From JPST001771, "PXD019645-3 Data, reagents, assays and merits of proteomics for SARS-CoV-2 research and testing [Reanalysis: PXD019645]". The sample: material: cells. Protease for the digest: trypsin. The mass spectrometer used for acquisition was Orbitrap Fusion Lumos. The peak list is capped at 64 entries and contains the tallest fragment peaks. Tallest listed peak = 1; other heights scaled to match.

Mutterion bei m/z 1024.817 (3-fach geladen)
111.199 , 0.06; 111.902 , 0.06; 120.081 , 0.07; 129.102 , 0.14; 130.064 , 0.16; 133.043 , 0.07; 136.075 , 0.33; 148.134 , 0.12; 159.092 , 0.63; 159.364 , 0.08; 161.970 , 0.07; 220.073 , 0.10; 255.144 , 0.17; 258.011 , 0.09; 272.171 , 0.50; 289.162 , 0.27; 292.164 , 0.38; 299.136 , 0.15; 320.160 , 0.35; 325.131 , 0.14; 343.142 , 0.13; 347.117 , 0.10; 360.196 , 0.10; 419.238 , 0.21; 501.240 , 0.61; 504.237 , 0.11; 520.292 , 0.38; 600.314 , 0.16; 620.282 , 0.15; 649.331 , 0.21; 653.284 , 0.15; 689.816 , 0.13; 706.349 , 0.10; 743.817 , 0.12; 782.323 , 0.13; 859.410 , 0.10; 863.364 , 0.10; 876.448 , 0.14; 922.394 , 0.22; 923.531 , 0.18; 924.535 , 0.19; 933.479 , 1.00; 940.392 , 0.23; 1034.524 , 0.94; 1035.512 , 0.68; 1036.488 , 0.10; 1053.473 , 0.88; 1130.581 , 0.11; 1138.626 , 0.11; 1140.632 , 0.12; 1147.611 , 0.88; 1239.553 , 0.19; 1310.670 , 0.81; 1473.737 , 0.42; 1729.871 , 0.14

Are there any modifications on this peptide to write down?
Yes, carbamidomethylation on C13.

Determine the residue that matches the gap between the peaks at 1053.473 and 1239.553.
Difference 186.080, in line with tryptophan (W) (residue mass 186.079).

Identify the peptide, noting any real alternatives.
  AAQGGHMEGTLWC(cam)SLYYITGNLETFPR: 0.99

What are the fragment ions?
120.08: imm(F); 133.04: imm(C(cam)); 136.08: imm(Y); 159.09: imm(W); 255.14: y2-NH3; 272.17: y2; 347.12: int WC(cam); 419.24: y3; 504.24: b6-H2O; 520.29: y4; 620.28: b12++; 649.33: y5; 653.28: b7; 743.82: b14++; 782.32: b8; 876.45: y7; 922.39: b10-H2O; 933.48: y8; 940.39: b10; 1034.52: y9; 1053.47: b11; 1130.58: y10-NH3; 1147.61: y10; 1239.55: b12; 1310.67: y11; 1473.74: y12

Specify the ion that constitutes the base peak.
The identity of the m/z 933.479 peak is y8: the last 8 residues (GNLETFPR), charge 1+.

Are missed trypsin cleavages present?
Count: 0.